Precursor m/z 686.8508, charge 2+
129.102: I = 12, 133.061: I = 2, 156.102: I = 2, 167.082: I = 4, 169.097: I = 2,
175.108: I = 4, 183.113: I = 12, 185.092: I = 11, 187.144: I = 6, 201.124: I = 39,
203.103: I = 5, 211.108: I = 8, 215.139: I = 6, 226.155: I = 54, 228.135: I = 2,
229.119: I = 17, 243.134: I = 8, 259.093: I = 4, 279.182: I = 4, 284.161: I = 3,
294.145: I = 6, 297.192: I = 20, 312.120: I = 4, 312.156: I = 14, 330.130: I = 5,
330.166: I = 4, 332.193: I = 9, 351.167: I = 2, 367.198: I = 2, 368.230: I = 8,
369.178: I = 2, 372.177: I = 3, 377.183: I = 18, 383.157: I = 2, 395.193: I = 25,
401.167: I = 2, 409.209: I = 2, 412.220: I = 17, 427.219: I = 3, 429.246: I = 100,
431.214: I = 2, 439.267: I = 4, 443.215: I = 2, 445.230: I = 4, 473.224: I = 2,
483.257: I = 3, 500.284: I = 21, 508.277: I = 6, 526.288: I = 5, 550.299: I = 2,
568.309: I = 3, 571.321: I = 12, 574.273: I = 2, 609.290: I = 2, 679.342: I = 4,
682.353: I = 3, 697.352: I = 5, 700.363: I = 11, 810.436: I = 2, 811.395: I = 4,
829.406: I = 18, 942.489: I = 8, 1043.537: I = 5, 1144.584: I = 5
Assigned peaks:
  133.061 y1+
  332.193 y3+
  429.246 y4+
  500.284 y5+
  571.321 y6+
  700.363 y7+
  829.406 y8+
  942.489 y9+
  1043.537 y10+
  1144.584 y11+
  229.119 b2+
  330.166 b3+
  431.214 b4+
  412.220 y4-NH3+
  483.257 y5-NH3+
  682.353 y7-H2O+
  811.395 y8-H2O+
  211.108 b2-H2O+
  312.156 b3-H2O+
  526.288 b5-H2O+
  201.124 a2+
  169.097 internal-AP
  175.108 internal-TT-CO
  185.092 internal-TT-H2O
  187.144 internal-TL-CO
  203.103 internal-TT
  215.139 internal-TL
  226.155 internal-PK
  243.134 internal-LE
  259.093 internal-EE
  297.192 internal-APK
  312.120 internal-EEA-H2O
  330.130 internal-EEA
  368.230 internal-AAPK
  369.178 internal-EAAP
  372.177 internal-LEE
  401.167 internal-EEAA
  443.215 internal-LEEA
  445.230 internal-TTLE
  473.224 internal-TLEE
Call: EVTTLEEAAPKAN 99%
Modifications: none
Molecular formula: C58H97N15O23
Calculated mass: 1371.6882 Da
Error: -0.8 ppm
Bond coverage: 10 of 12
Protein match: Adenosylhomocysteinase (ahcy-1, P27604)
Protein positions: 260-272
Taxon: Caenorhabditis elegans
Observed mass: 1371.687 Da
Order not fixed by the main ion series: E1-V2, K11-A12

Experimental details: Species of origin: Caenorhabditis elegans. Sample conditions: strain: syp-4::ha(ie29); gfp::cosa-1(meIs8); genotype: HA-tagged SYP-4, GFP-tagged COSA-1; material: meiotic nuclei from germline; time: young adult (48 hours after L1); medium: peptone-enriched nematode growth medium with E. coli OP50; treatment: bait: anti-HA antibody (SYP-4::HA); extract: anti-HA immunoprecipitation, in-gel digestion. Cleaved with chymotrypsin.